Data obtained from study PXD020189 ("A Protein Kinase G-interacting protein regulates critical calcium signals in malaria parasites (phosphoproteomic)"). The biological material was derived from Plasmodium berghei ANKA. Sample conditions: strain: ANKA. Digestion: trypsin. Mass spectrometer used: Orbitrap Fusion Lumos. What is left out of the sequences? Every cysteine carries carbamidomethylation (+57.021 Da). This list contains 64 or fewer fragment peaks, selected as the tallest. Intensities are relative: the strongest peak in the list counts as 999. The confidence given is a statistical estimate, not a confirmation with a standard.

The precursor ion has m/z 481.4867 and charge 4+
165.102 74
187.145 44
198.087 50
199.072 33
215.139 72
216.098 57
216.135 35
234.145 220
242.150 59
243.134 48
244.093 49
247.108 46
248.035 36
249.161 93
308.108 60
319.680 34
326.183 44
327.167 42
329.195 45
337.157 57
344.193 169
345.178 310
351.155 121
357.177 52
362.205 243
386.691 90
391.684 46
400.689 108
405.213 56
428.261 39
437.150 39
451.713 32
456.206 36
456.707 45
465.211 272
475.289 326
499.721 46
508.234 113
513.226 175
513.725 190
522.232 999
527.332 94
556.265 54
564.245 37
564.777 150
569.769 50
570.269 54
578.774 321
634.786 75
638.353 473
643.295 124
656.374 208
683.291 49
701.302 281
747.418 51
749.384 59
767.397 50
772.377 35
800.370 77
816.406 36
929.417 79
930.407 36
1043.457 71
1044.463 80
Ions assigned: 234.145 = y2 +SK, 362.205 = y3 +Q, 475.289 = y4 +I, 638.353 = y5 +Y, 319.680 = y5++, 767.397 = y6 +E, 564.245 = b4, 701.302 = b5 +H, 351.155 = b5++, 800.370 = b6 +V, 400.689 = b6++, 929.417 = b7 +E, 465.211 = b7++, 1043.457 = b8 +N, 522.232 = b8++, 578.774 = b9++ +L, 643.295 = b10++ +E, 216.135 = y2-H2O, 344.193 = y3-H2O, 345.178 = y3-NH3, 749.384 = y6-H2O, 683.291 = b5-H2O, 391.684 = b6-H2O++, 456.206 = b7-H2O++, 513.226 = b8-H2O++, 569.769 = b9-H2O++, 634.786 = b10-NH3++, 772.377 = a6, 198.087 = internal-QS-H2O, 215.139 = internal-LE-CO, 216.098 = internal-QS, 242.150 = internal-IQ, 243.134 = internal-LE, 244.093 = internal-EN, 357.177 = internal-ENL, 405.213 = internal-YIQ, 513.725 = b8-H2O++ isotope, 570.269 = b9-H2O++ isotope, 1044.463 = b8 isotope
Top hit: EYRDHVENLEYIQSK
Confidence: secure, 99%
Theoretical neutral mass: 1921.9170 Da; Error: +0.4 ppm; Intensity explained: 78%; Cleavages seen: 10 of 14; Protein match: Structural maintenance of chromosomes protein (PBANKA_1108700, A0A509ALR5); Protein positions: 534-548; Species: Plasmodium berghei